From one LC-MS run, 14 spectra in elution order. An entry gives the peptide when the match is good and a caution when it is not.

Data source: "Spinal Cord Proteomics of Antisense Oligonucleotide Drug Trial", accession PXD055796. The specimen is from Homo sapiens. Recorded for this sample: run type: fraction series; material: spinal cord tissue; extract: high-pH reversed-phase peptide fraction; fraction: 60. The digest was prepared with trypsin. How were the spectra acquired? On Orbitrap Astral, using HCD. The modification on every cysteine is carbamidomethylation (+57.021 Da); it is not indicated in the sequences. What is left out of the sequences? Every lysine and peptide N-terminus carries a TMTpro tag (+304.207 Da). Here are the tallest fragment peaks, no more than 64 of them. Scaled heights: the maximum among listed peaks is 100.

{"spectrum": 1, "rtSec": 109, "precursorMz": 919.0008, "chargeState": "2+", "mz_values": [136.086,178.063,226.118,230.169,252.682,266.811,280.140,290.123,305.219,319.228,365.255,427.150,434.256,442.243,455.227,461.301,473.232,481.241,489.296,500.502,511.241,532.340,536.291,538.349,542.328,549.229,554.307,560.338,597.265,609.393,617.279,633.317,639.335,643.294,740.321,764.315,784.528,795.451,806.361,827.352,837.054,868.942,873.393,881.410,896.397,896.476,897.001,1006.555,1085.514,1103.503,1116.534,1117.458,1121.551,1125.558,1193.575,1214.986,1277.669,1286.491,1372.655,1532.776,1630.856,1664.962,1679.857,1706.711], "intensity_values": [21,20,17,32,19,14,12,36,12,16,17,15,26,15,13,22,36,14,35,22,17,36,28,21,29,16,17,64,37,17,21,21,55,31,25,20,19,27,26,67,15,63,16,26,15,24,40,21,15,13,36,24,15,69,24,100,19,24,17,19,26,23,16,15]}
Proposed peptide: PSAPQQEGEASK
Confidence: 0.50
Other contenders: none of these, probability 0.50
Matched peaks:
b3 560.338
y9^2 639.335
a3 532.340
b2 489.296
b3-H2O 542.328
y5 795.451
b6-NH3 896.476
a2 461.301
y2 538.349
y9 1277.669
y3 609.393

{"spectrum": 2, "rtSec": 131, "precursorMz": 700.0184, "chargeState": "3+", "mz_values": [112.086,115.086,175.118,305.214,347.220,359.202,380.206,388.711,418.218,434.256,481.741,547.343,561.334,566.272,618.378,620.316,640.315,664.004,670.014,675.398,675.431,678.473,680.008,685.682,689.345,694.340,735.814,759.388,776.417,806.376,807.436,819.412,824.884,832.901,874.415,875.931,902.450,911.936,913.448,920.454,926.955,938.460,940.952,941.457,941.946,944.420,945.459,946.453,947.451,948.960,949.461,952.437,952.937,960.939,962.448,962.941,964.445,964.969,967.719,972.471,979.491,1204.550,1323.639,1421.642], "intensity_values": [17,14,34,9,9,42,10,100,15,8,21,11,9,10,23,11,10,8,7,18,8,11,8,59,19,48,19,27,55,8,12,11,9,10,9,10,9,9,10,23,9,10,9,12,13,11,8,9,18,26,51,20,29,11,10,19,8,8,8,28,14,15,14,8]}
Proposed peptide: ELAGCGSRADGGFRPSR selected as M+1
Confidence: 0.90
Matched intensity: 36% | Species: Homo sapiens
Matched peaks:
y7^2 388.711
y7 776.417
y3 359.202
y1 175.118
y7-NH3 759.388
b3 618.378
y9^2 481.741
b4 675.398
immonium R-NH3 112.086
int(GGFR) 418.218
b7 979.491
b2 547.343
y8-NH3 874.415
whole tag 305.214
b1 434.256
y9-NH3 945.459

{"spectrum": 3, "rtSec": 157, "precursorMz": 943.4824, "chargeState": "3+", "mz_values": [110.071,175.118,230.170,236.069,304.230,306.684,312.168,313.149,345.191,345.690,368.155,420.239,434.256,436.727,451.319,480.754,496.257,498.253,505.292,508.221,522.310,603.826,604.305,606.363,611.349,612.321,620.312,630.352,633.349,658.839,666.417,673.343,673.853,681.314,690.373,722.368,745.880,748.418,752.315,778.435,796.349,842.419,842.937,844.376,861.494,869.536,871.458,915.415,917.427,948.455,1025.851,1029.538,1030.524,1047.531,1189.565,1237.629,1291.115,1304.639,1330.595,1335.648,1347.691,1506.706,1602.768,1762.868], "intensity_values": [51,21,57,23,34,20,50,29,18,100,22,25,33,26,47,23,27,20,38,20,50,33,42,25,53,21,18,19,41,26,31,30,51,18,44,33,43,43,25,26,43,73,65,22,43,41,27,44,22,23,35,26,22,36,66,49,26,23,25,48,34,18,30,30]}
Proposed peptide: EAQGAQASPPPGSSGPGN(+0.98)ALHCK selected as M+1
Confidence: 0.90
Matched intensity: 29% | Species: Homo sapiens
Matched peaks:
y14^2 842.419
y2 611.349
immonium H 110.071
y1 451.319
b4 690.373
y4 861.494
y3 748.418
b3 633.349
b2 505.292
b8 1047.531
b1 434.256
b17-H2O 1762.868
y10^2 673.343
b6-H2O 871.458
b8-H2O 1029.538
b8-NH3 1030.524

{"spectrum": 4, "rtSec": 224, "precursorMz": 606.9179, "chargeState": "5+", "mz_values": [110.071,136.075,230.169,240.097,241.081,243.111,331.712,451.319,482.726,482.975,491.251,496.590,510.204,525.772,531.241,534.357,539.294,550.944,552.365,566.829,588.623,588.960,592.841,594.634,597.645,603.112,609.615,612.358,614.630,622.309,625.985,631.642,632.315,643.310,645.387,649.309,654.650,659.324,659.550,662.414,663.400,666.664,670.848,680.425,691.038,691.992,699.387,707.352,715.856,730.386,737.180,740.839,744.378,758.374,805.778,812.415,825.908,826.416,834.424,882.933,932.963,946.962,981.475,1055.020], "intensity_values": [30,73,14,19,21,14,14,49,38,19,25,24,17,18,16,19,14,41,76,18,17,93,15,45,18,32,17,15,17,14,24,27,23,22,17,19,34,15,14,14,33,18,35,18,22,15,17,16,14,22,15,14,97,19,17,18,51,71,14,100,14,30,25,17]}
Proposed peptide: QLQHDREEFYNQSQELQTK selected as M+1
Confidence: 0.90
Matched intensity: 54% | Species: Homo sapiens
Matched peaks:
b11^2 882.933
b9^2 744.378
b11^3 588.960
y2 552.365
immonium Y 136.075
b10^2+i 826.416
b10^2 825.908
y1 451.319
b10^3 550.944
b8^2 670.848
y3-NH3 663.400
p-H2O^5 603.112
immonium H 110.071
b12^2 946.962
b12^3 631.642
b13-H2O^2 981.475
b9^3 496.590
y2-H2O 534.357
y3 680.425
y3-H2O 662.414
y3-H2O^2 331.712

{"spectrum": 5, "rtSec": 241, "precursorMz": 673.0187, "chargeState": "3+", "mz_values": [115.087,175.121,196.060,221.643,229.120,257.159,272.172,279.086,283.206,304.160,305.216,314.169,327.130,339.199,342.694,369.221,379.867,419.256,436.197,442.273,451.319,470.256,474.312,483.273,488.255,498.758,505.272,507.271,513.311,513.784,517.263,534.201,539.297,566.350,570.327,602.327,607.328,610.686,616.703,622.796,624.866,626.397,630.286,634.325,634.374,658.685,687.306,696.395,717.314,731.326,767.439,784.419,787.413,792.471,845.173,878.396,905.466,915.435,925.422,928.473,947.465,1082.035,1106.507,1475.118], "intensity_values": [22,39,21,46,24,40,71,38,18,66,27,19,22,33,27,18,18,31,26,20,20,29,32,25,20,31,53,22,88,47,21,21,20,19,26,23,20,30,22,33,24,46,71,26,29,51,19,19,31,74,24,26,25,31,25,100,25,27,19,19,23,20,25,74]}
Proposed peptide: HALQ(+0.98)RDIFTPNDER
Confidence: 0.90
Mass error: -0.3 ppm | Matched intensity: 41% | Species: Homo sapiens
Matched peaks:
y7 878.396
b2 513.311
y6 731.326
y5 630.286
y2 304.160
b6-NH3^2 505.272
b6^2 513.784
b1^2 221.643
b3 626.397
b2^2 257.159
y1 175.121
y10-H2O^2 622.796
whole tag 305.216
b7^2 570.327
y9 1106.507
int(PND) 327.130
b1 442.273
int(ALQ(+0.98)) 314.169
b4-H2O^2 369.221

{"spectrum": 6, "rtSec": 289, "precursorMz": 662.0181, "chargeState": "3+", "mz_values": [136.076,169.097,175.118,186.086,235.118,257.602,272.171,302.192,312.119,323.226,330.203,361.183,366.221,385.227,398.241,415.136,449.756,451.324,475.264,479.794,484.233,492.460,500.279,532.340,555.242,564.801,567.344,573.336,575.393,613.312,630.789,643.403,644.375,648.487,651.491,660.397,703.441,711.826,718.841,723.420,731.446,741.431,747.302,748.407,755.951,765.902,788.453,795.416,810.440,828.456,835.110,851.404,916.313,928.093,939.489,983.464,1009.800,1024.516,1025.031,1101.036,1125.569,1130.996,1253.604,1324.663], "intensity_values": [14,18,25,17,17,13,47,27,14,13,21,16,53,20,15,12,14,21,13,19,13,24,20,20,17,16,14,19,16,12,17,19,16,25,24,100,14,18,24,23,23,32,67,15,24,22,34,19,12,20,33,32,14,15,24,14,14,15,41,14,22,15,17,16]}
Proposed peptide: GLGAGAGAGEE(-18.01)SPATSLPR
Confidence: 0.50
Other contenders: GLGAGAGAGEES(-18.01)PATSLPR, probability 0.30; GLGAGAGAGE(-18.01)ESPATSLPR, probability 0.10; none of these, probability 0.10
Species: Homo sapiens
Matched peaks under the best match:
b5 660.397
y2 272.171
b7 788.453
y7 741.431
y1 175.118
y9 939.489
b6 731.446
y7-H2O 723.420
y11 1125.569
y8 828.456
b3 532.340
y5 573.336
int(GAG) 186.086
y13 1253.604
y6 644.375
y14 1324.663
a6 703.441
y8-H2O 810.440

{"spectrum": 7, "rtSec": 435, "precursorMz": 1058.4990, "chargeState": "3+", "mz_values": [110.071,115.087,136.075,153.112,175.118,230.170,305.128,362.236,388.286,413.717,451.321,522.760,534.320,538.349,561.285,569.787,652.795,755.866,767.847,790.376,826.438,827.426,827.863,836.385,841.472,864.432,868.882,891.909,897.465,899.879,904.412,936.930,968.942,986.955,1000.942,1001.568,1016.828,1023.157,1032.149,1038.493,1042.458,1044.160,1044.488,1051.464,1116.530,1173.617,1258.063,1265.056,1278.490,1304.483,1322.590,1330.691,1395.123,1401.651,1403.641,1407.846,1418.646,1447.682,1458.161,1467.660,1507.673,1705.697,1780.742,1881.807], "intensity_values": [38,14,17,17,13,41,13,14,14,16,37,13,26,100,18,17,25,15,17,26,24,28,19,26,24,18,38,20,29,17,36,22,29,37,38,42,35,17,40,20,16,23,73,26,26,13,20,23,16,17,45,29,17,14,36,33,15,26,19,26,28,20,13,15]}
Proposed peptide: TQYEAM(+15.99)ASSNMHEAEEWYRSK selected as M+1
Confidence: 0.70
Other contenders: none of these, probability 0.30
Matched peaks:
y2 538.349
b6 1044.488
immonium H 110.071
b15^2 1000.942
y1 451.321
b10 1403.641
b5 897.465
b12^2 836.385
b2 534.320
b4 826.438
b12-NH3^2 827.863
immonium Y 136.075

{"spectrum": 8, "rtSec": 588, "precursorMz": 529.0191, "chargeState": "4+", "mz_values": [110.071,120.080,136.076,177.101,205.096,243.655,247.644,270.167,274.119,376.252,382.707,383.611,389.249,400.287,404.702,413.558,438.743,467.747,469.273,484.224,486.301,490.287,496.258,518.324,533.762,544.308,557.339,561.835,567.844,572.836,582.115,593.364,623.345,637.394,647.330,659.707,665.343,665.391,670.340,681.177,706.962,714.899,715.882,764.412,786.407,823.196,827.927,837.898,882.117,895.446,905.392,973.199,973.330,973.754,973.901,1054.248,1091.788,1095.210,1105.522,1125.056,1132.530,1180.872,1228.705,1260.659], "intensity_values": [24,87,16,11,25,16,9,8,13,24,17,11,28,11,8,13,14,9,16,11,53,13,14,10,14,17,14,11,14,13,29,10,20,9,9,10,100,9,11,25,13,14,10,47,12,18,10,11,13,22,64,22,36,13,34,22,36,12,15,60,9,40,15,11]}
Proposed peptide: ASSDVMLN(+0.98)GFGGDAPTLR
Confidence: 0.90
Mass error: -0.4 ppm | Matched intensity: 34% | Species: Homo sapiens
Matched peaks:
b4 665.343
immonium F 120.080
y4 486.301
b5 764.412
y3 389.249
b1 376.252
b6 895.446
y4^2 243.655
y4-NH3 469.273
y11 1105.522
y5 557.339
y8 786.407
b4-H2O 647.330
y5-H2O^2 270.167

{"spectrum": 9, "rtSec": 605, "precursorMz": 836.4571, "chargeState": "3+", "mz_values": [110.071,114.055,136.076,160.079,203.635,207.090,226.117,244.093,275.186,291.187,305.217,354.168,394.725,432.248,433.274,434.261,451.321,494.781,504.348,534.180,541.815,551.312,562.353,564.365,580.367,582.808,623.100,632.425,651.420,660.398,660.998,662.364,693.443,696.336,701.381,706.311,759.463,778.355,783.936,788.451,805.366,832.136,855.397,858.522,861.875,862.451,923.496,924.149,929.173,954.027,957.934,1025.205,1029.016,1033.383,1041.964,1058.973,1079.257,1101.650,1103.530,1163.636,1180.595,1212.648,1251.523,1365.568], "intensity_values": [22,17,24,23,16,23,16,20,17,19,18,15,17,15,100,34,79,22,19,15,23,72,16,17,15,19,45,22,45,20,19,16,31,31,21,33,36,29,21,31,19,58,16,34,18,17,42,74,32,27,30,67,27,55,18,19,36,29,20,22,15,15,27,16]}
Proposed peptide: QVQVDNLQNLQDDLEK
Confidence: 0.90
Mass error: -1.2 ppm | Matched intensity: 21% | Species: Homo sapiens | Specificity: one end was not made by the enzyme
Matched peaks:
b1 433.274
y1 451.321
y5 923.496
b4 759.463
y3 693.443
b3 660.398
a2 504.348
y2-H2O 562.353
y2 580.367
b8-NH3 1212.648

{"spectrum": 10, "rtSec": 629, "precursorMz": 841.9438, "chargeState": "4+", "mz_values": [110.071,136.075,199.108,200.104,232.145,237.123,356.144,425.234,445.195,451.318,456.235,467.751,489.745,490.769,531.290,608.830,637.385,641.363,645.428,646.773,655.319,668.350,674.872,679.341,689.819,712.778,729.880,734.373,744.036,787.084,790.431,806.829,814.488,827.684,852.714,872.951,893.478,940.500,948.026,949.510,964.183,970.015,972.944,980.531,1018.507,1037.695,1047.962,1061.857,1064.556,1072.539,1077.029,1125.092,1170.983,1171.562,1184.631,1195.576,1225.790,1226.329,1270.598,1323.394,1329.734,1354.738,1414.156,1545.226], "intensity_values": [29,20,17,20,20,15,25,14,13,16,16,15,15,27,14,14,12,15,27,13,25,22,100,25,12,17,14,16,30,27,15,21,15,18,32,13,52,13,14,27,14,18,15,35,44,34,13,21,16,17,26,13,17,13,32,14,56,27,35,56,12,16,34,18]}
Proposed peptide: LQVEHTVTEEITDVDLVHAQIHVAEGR with a sodium ion in place of a proton (+21.982 Da) (unlocalised)
Confidence: 0.35
Other contenders: none of these, probability 0.65
Matched peaks:
b15^2 1018.507
y9 980.531
immonium H 110.071
b3 645.428
y9^2 490.769
y19^2 1077.029
y6 668.350
y2 232.145
y5 531.290
y11^2 608.830
y12 1329.734

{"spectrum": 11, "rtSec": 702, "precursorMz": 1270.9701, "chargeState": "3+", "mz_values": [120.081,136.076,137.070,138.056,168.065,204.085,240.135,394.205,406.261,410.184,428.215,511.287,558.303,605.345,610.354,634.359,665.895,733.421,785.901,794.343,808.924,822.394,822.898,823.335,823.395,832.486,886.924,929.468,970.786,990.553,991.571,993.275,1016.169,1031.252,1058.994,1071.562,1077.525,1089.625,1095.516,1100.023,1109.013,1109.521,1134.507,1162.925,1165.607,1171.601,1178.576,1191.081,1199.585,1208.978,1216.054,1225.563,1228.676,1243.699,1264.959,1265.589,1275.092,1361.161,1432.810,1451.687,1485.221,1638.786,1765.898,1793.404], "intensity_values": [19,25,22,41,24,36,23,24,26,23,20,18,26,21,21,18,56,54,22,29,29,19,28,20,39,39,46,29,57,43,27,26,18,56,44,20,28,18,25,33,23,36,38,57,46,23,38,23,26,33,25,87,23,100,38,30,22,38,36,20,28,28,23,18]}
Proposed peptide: TSYREEEPAEFQIDDTYSVPGVGTVVSGTTLR selected as M+3
Confidence: 0.75
Other contenders: TSYREEEPAEFQ(+0.98)IDDTYSVPGVGTVVSGTTLR selected as M+2, probability 0.15
Species: Homo sapiens
Matched peaks under the best match:
y13 1243.699
y7 733.421
y10 990.553
y8 832.486
b11^2+2i 823.395
y26-NH3^2 1361.161
b11^2+i 822.898
b7 1199.585
b1 406.261
immonium Y 136.076
b11^2 822.394
immonium F 120.081
int(PGVGTV) 511.287
y11 1089.625
y6 634.359

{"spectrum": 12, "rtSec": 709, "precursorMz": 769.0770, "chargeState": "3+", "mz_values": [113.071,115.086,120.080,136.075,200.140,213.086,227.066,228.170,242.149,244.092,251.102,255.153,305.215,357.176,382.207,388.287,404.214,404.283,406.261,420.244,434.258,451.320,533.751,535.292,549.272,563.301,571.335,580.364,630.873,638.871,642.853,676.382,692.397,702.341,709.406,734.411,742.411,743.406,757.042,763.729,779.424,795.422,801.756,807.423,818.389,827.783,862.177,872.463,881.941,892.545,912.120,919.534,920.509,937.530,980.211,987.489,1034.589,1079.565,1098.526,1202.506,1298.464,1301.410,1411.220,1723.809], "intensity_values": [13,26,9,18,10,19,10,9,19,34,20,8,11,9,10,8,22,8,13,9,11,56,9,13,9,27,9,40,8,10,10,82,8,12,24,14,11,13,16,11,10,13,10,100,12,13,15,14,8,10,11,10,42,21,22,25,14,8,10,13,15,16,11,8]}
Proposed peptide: EELMLRLQ(+0.98)DYEEK
Confidence: 0.80
Other contenders: EELMLRLQDYEEK selected as M+1, probability 0.10
Species: Homo sapiens
Matched peaks under the best match:
b4 807.423
b3 676.382
y1 451.320
b5 920.509
y2 580.364
b2 563.301
y5 987.489
y3 709.406
immonium Y 136.075
y4 872.463
a1 406.261
b1 434.258
whole tag 305.215
y6-H2O 1098.526
a4 779.424

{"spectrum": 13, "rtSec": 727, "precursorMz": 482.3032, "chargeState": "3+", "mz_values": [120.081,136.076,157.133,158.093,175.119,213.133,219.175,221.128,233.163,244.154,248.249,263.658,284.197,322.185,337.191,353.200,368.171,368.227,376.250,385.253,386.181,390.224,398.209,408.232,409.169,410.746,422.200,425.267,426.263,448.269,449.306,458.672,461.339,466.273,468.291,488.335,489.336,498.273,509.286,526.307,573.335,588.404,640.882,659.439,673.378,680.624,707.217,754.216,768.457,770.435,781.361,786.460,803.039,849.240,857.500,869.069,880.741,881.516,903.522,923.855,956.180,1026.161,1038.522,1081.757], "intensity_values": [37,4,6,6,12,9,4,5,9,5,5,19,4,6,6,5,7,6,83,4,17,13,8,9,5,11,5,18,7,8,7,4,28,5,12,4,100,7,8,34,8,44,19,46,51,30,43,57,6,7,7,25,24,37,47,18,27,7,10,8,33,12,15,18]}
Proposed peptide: ALVAIFTHLR
Confidence: 0.99
Mass error: -0.6 ppm | Matched intensity: 53% | Species: Homo sapiens | Specificity: one end was not made by the enzyme
Matched peaks:
b2 489.336
b1 376.250
y5 673.378
y7 857.500
b4 659.439
b3 588.404
immonium F 120.081
y4 526.307
a2 461.339
y6 786.460
y4^2 263.658
y3 425.267
int(FTH) 386.181
y1 175.119
y3^2 213.133
y3-NH3 408.232
y4-NH3 509.286
int(FTH-H2O) 368.171
y6-H2O 768.457
y5^2 337.191
y1-NH3 158.093
int(LVA) 284.197

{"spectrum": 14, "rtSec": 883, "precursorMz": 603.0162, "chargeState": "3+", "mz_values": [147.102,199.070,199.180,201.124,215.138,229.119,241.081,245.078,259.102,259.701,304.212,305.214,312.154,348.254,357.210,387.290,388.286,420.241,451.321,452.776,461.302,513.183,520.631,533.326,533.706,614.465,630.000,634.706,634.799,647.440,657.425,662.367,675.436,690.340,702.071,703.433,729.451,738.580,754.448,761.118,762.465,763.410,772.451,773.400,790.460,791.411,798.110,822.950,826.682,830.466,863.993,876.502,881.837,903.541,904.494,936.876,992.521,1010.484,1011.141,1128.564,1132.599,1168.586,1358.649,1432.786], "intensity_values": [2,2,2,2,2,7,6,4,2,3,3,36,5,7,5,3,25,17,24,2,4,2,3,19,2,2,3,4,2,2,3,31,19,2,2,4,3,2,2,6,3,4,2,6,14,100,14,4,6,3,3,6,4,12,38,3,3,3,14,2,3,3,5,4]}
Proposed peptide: DIEEIIDE(-18.01)LK
Confidence: 0.90
Mass error: -0.2 ppm | Matched intensity: 64% | Species: Homo sapiens
Matched peaks:
b4 791.411
b5 904.494
whole tag 305.214
b3 662.367
y1 451.321
y3 675.436
b2 533.326
b1 420.241
y4 790.460
y5 903.541
int(ID) 229.119
a5 876.502
b4-H2O 773.400
a4 763.410
b7 1132.599
y3-H2O 657.425
y4-H2O 772.451
int(ID-CO) 201.124